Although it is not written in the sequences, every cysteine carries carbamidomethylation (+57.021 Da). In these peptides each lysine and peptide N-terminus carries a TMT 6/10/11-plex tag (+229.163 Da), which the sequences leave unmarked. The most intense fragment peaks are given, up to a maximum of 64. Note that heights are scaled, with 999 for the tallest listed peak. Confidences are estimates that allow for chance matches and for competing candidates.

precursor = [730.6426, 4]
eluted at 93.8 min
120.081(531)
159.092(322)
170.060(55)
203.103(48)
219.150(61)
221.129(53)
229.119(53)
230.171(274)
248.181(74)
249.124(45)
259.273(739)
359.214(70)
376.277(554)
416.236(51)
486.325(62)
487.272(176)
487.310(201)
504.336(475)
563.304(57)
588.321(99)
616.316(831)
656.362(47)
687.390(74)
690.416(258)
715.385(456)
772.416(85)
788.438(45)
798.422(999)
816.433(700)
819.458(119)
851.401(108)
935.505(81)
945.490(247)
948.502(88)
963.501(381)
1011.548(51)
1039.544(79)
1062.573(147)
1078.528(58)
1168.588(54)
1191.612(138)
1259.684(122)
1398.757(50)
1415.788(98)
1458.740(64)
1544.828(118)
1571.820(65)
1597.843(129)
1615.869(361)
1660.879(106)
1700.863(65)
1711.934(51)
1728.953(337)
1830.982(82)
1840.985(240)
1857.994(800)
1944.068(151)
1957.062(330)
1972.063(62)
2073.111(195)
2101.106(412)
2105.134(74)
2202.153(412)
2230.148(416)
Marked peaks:
120.081	immonium F
159.092	immonium W
221.129	TF-CO internal
229.119	EV internal
230.171	whole tag
249.124	TF internal
359.214	b_1
376.277	y_1
416.236	b_2
486.325	y_2-H2O
487.272	b_3
487.310	y_2-NH3
504.336	y_2
588.321	a_4
616.316	b_4
687.390	a_5
690.416	y_3
715.385	b_5
788.438	a_6
798.422	b_6-H2O
816.433	b_6
819.458	y_4
935.505	a_7
945.490	b_7-H2O
948.502	y_5
963.501	b_7
1062.573	b_8
1191.612	b_9
1259.684	y_8
1398.757	y_9-NH3
1415.788	y_9
1544.828	y_10
1615.869	y_11
1660.879	b_13
1711.934	y_12-NH3
1728.953	y_12
1840.985	b_15-H2O
1857.994	y_13
1944.068	a_16
1957.062	y_14
1972.063	b_16
2073.111	a_17
2101.106	b_17
2202.153	a_18
2230.148	b_18
Putative peptide: EGAEVTFVELAERPTIEEWQK, confident
Modifications: only the fixed ones
Chemical formula: C126[13C]8H209N29[15N]2O41
Mass error: -0.6 ppm
Share of listed intensity explained: 86%
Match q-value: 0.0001
Neutral mass: 2918.541 Da
Residues the ladder does not order: P14-I16

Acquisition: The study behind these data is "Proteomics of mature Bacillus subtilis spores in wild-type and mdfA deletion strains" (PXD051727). Derived from Bacillus subtilis PY79. Experimental condition: strain: PY79; material: mature spores; extract: high pH reversed-phase peptide fraction; fraction: 3. Enzyme used for proteolysis: trypsin. Instrument: Orbitrap Fusion.